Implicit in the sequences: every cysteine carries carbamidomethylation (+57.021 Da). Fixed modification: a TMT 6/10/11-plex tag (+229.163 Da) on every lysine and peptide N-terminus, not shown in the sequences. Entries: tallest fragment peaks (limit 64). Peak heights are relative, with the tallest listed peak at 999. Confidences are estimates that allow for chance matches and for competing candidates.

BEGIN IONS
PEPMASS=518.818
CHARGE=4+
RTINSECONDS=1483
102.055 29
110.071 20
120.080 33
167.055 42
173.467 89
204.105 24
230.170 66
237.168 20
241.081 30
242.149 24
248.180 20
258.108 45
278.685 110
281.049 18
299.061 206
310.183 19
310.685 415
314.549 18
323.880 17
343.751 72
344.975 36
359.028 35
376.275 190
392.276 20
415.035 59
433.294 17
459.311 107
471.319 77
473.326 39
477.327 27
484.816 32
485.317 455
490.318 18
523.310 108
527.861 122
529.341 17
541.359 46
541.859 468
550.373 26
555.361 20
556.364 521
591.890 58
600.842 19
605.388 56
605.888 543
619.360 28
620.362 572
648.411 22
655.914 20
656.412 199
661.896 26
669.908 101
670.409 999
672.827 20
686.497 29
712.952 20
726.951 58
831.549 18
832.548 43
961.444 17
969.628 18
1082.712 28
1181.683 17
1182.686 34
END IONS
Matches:
- VKPWIQEIPM(+15.99)K (99%)
Modifications: oxidation on M10
Formula: C89[13C]12H165N18[15N]3O22S
Intensity explained: 73%
Backbone bonds with an ion: 9 of 10
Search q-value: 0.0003
Residues the ladder does not order: V1-K2
Peak identities:
b7(2+) 670.409
y3 620.362
b6(2+) 605.888
y3-CH4SO 556.364
b5(2+) 541.859
b4(2+) 485.317
y3(2+) 310.685
y1 376.275
y3-CH4SO(2+) 278.685
y2 523.310
y2-CH4SO 459.311
b2(2+) 343.751
intact tag 230.170
b8(2+) 726.951
internal-QE 258.108
imm(E) 102.055
b2 686.497
b5 1082.712
b7-NH3(2+) 661.896
internal-IQ 242.149
b3(2+) 392.276
b4 969.628

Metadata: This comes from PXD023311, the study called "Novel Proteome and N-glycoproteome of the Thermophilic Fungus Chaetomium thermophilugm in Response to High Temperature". The origin of the sample is Thermochaetoides thermophila. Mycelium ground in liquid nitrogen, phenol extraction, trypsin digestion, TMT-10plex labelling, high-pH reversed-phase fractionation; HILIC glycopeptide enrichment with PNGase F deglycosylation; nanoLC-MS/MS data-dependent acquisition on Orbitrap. Conditions of this sample: strain: CGMCC 3.17990; material: mycelium; medium: CCM medium; time: 3 days growth; temperature: 30, 50 and 55 °C mixed in one TMT set; fraction: 6. The digest was prepared with trypsin. Instrument: Q Exactive Plus; fragmentation: HCD.